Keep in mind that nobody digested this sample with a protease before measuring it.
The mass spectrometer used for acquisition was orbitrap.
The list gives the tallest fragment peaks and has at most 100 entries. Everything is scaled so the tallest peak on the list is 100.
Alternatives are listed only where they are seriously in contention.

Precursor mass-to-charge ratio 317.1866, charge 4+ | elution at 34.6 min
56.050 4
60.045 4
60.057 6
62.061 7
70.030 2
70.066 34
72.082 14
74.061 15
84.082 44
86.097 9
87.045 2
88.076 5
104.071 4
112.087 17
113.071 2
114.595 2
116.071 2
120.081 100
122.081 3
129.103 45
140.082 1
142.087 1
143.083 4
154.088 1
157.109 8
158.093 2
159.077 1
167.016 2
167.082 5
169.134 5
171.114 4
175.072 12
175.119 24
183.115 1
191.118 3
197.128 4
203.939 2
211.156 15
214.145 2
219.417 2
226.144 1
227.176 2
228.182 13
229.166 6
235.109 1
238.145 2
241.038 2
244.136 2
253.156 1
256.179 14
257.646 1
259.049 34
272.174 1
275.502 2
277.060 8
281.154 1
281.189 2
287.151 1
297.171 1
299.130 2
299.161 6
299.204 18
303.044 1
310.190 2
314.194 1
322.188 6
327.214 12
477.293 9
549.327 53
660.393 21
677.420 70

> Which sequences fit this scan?
RVADFKAFRR, probability 0.99

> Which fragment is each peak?
72.082 is V immonium, 84.082 is K-17 immonium, 112.087 is R-17 immonium, 120.081 is F immonium, 157.109 is y(1)-18, 158.093 is y(1)-17, 171.114 is int(VA), 175.119 is y(1), 228.182 is a(2), 256.179 is b(2), 275.502 is y(6)(3+), 310.190 is b(3)-17, 314.194 is y(2)-17, 327.214 is b(3), 549.327 is y(4), 660.393 is y(5)-17, 677.420 is y(5)

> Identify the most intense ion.
The peak at m/z 120.081 comes from F immonium, that is, the immonium ion of phenylalanine.

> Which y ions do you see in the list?
y1, y4, y5 and y6.